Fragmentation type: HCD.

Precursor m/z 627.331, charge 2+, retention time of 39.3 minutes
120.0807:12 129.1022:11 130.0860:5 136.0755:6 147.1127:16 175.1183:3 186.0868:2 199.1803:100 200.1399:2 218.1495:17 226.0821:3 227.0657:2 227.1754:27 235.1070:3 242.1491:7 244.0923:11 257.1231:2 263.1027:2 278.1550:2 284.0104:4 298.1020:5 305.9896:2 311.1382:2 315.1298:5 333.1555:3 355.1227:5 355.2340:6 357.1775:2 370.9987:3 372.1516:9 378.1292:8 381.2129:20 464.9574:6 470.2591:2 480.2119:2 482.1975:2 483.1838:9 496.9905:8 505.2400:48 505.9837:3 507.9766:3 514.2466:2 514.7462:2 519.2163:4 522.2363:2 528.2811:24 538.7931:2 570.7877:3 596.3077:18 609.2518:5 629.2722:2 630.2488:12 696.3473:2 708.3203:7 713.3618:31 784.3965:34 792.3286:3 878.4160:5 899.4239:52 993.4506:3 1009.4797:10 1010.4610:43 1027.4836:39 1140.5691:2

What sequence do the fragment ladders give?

A neutral mass of 1252.647 Da follows from the precursor at m/z 627.331 with charge 2+.

y ladder, read from the C-terminal end, beginning with water plus a proton (19.018):
y1 147.1127: +128.0949 = K
y2 218.1495: +71.0368 = A
y3 381.2129: +163.0634 = Y
y4 528.2811: +147.0682 = F
y6 713.3618: +185.0807 = a gap that fits A + N, or G + Q (order open)
y7 784.3965: +71.0347 = A
y8 899.4239: +115.0274 = D
y9 1027.4836: +128.0597 = Q
y10 1140.5691: +113.0855 = L/I
Last y -> MH+ (whole peptide): 113.09 = L/I

b series, reading in from the N-terminus, initial value a proton (1.007):
b2 227.1754: +226.1681 = perhaps L/I + L/I
b3 355.2340: +128.0586 = Q
b4 470.2591: +115.0251 = D

Reading, N- to C-terminus: LLQDA<185.0807>FYAK (unresolved stretches are given as masses). Any L could be I.

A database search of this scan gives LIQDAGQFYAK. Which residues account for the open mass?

GQ accounts for the 185.0807 gap (calc. 185.080).
Peptide mass: 1252.645 Da (calculated).

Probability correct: 99%
What each peak is:
* 199.1803 = a2
* 899.4239 = y8
* 505.2400 = y9-H2O++
* 1010.4610 = y9-NH3
* 1027.4836 = y9
* 784.3965 = y7
* 713.3618 = y6
* 227.1754 = b2
* 528.2811 = y4
* 381.2129 = y3
* 218.1495 = y2
* 147.1127 = y1
* 120.0807 = imm(F)
* 244.0923 = internal-QD
* 129.1022 = y1-H2O
* 1009.4797 = y9-H2O
* 372.1516 = internal-QDAG
* 242.1491 = internal-IQ
* 355.2340 = b3
* 136.0755 = imm(Y)
* 315.1298 = internal-QDA
* 130.0860 = y1-NH3
* 570.7877 = y10++
* 333.1555 = internal-GQF
* 235.1070 = internal-YA
* 357.1775 = internal-IQD
* 514.7462 = y9++ 13C
* 186.0868 = internal-GQ
* 257.1231 = internal-AGQ
* 311.1382 = internal-FY
* 200.1399 = y2-H2O
* 470.2591 = b4
* 514.2466 = y9++
* 1140.5691 = y10